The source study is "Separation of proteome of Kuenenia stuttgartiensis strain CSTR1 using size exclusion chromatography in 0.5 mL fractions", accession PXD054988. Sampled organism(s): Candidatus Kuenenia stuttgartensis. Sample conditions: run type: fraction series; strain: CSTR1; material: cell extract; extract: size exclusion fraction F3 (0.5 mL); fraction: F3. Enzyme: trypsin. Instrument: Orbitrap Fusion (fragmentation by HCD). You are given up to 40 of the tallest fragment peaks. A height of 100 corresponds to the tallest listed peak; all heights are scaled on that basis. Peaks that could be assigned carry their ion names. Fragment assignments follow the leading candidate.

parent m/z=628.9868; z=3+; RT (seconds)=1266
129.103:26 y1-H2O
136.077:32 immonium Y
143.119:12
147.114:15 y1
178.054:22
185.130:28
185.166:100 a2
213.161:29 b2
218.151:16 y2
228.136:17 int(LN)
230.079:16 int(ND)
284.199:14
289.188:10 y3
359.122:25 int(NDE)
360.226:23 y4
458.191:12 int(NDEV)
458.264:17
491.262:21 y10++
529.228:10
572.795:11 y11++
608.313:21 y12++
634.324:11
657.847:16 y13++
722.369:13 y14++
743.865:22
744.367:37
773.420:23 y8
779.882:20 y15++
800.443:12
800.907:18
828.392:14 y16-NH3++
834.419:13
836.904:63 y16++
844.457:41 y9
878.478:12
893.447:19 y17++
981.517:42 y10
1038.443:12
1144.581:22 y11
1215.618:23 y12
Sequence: VLNDEVAYHAANIDAAAK
Est. probability: 0.99
Modified residues: none
Formula: C82H129N23O28
Calculated mass: 1883.9377 Da
Mass error: +0.4 ppm
Cleavages seen: 14 of 17